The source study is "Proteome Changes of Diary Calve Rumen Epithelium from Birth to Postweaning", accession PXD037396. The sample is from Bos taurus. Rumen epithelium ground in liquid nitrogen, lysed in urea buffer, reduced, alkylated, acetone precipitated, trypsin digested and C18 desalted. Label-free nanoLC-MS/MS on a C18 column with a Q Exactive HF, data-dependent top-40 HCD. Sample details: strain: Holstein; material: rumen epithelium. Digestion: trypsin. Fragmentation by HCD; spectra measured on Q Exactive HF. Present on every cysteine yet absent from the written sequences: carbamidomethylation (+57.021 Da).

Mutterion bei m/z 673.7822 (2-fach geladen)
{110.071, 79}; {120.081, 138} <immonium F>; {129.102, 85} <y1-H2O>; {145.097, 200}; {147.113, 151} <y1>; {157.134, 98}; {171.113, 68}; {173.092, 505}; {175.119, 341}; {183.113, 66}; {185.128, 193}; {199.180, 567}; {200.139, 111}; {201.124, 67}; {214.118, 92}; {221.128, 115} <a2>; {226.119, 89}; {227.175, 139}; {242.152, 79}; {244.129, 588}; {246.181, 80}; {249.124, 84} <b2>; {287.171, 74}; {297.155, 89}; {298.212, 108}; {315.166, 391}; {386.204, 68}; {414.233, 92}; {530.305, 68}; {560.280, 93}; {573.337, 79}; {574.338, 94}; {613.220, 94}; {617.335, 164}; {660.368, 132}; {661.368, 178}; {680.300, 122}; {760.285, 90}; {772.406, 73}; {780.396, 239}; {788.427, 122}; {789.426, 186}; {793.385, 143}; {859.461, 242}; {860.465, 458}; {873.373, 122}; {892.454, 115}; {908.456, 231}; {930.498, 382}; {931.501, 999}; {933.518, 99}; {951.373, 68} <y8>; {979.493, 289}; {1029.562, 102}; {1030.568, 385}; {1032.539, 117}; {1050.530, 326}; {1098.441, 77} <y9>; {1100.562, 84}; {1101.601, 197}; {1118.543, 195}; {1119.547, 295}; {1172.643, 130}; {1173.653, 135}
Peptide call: FTFEEAGEECK
Conf.: probable
Chemical formula: C58H83N13O22S
Calculated monoisotopic mass: 1345.5496 Da
Precursor mass error: +0.2 ppm
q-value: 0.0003
Protein: Versican core protein (VCAN, P81282)
Order not shown by the fragments: F1-T2, E4-C10
Probable second peptide in the scan: TAAAVAAQSGILDR (2+), giving b2 173.092, y1 175.119, b3 244.129, b4 315.166, b5 414.233, y5 573.337, y6 660.368, y7 788.427, y8 859.461, y9 930.498, y10 1029.562